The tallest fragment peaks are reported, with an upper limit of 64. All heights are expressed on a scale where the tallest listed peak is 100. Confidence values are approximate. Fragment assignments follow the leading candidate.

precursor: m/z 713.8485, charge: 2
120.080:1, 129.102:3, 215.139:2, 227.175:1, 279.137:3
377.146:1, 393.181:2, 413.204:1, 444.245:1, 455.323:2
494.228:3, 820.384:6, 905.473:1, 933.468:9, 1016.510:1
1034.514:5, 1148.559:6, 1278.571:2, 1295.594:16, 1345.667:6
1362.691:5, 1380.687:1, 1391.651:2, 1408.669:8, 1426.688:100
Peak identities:
- immonium F, 120.080
- y2-CH4SO, 215.139
- y2, 279.137
- DFN internal, 377.146
- y3, 393.181
- b4, 444.245
- y4, 494.228
- b7, 820.384
- a8, 905.473
- b8, 933.468
- b9-H2O, 1016.510
- b9, 1034.514
- b10, 1148.559
- b11-NH3, 1278.571
- b11, 1295.594
- parent, 1426.688
Call: KLSDFNDITNM[+15.9949]L
Reliability: 99%
Modified residues: oxidation on M11 | Chemical formula: C61H99N15O22S | Error: +1.0 ppm | Intensity explained: 84% | Backbone bonds with an ion: 6 of 11 | Organism: Homo sapiens | Measured neutral mass: 1425.682 Da | Order not fixed by the main ion series: K1-D4, F5-D7

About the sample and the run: The origin of the sample is Homo sapiens. Experimental condition: run type: fraction series; strain: SK-N-MC expressing HLA-A*02:01; material: cells; health: Ewing sarcoma; treatment: untreated; extract: HLA class I peptides (bb7.2 immunoprecipitation); fraction: 3. The samples were not digested with a protease. Instrument used: Orbitrap Fusion.